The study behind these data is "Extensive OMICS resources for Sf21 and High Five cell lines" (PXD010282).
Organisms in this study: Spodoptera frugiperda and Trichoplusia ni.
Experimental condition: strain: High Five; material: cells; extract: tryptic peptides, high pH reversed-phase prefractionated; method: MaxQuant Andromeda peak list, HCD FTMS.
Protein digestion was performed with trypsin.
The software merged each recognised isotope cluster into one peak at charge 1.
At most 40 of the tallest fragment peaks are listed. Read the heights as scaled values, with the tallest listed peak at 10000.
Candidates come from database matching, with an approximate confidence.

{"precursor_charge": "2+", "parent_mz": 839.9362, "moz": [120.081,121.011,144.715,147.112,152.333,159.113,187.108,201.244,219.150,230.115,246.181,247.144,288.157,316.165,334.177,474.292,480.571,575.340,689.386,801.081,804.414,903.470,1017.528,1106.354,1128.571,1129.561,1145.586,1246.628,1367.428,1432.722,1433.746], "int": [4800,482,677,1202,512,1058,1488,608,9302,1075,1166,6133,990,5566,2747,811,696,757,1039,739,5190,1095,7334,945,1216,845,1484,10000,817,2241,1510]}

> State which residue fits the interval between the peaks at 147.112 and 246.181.
The step is 99.069; valine (V) has residue mass 99.068 and matches it.

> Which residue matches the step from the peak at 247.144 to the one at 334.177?
The two peaks differ by 87.033; this matches serine (S), residue mass 87.032.

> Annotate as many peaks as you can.
120.081: F immonium, 147.112: y1, 159.113: internal VS-CO, 187.108: internal VS, 219.150: a2, 230.115: internal TQ, 246.181: y2, 247.144: b2, 288.157: internal SVT, 316.165: b3-H2O, 334.177: b3, 474.292: y4, 575.340: y5, 689.386: y6, 804.414: y7, 903.470: y8, 1017.528: y9, 1128.571: y10-NH3, 1145.586: y10, 1246.628: y11, 1432.722: y13

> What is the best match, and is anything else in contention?
#1 FVSVTQNVDNTEVVK (high, 99%)